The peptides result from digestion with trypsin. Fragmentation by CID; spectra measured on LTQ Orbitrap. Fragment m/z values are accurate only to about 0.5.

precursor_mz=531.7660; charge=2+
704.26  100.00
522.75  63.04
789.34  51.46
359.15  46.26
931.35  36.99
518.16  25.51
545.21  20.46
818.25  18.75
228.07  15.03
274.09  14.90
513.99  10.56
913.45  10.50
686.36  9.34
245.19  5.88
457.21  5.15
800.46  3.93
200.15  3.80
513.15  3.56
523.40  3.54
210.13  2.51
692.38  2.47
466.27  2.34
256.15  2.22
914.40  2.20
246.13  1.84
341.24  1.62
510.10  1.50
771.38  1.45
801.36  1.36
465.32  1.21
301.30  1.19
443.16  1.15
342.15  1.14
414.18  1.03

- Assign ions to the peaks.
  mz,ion
228.07,y(2)-17
245.19,y(2)
256.15,b(3)-18
274.09,b(3)
359.15,y(3)
518.16,b(5)
522.75,prec-18^2
545.21,y(4)
686.36,b(6)-18
692.38,y(5)
704.26,b(6)
789.34,y(6)
818.25,b(7)
913.45,b(8)-18
931.35,b(8)

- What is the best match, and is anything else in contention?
  DGTPFWNLL [99%]